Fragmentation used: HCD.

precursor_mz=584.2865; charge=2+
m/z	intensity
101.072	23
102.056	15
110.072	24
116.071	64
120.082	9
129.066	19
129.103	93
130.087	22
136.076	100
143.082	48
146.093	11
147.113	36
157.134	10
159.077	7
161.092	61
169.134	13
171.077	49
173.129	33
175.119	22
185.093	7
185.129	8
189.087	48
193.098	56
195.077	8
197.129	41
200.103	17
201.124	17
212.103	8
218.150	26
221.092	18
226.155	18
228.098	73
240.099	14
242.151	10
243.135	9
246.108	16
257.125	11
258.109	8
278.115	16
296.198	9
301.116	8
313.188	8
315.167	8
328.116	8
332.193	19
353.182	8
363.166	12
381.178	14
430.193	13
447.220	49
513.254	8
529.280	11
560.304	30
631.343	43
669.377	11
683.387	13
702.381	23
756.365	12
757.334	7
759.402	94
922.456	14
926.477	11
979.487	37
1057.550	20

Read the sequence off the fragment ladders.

Neutral precursor mass: 1166.558 Da, from m/z 584.2865 at charge 2+.

Reading from the C-terminal end, the y series starts at water plus a proton (19.018):
y1 147.113: +128.095 = K
y2 218.150: +71.037 = A
y3 332.193: +114.043 = N
y4 447.220: +115.027 = possibly D
y5 560.304: +113.084 = L/I
y6 631.343: +71.039 = A
y7 702.381: +71.038 = A
y8 759.402: +57.021 = G
y9 922.456: +163.054 = Y
y10 979.487: +57.031 = G
Interval from the last y ion to the full peptide (MH+): 188.08 = a gap that may be G + M, or S + T (this step gives no order)

The b series is read from the N-terminus and starts from a proton (1.007):
b2 189.087: +188.080 = a gap that may be G + M, or S + T (this step gives no order)
b3 246.108: +57.021 = G

Reading, N- to C-terminus: [gap 188.080]GYGAAL[gap 115.027]NAK (unresolved stretches are given as masses). Any L could be I.

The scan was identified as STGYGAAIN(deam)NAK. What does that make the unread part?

- ST: calculated 188.080, observed 188.080
- N(deam): calculated 115.027, observed 115.027
Its calculated mass is 1166.557 Da, and the precursor gives 1166.558.

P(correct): 95%
Fragment annotation:
y(1)	147.113
y(2)	218.150
y(3)	332.193
y(4)	447.220
y(5)	560.304
y(6)	631.343
y(7)	702.381
y(8)	759.402
y(9)	922.456
y(10)	979.487
b(2)	189.087
b(3)	246.108
y(1)-H2O	129.103
y(1)-NH3	130.087
y(2)-NH3	201.124
y(3)-NH3	315.167
y(4)-NH3	430.193
b(2)-H2O	171.077
b(3)-H2O	228.098
a(2)	161.092
int. GA-CO	101.072
int. GA	129.066
int. AA	143.082
int. AI-CO	157.134
int. TG	159.077
int. AI	185.129
int. GY-CO	193.098
int. GAA	200.103
int. GY	221.092
int. GYG	278.115
int. N(deam)NA	301.116
int. GAAI	313.188
int. YGAA	363.166
imm. Y	136.076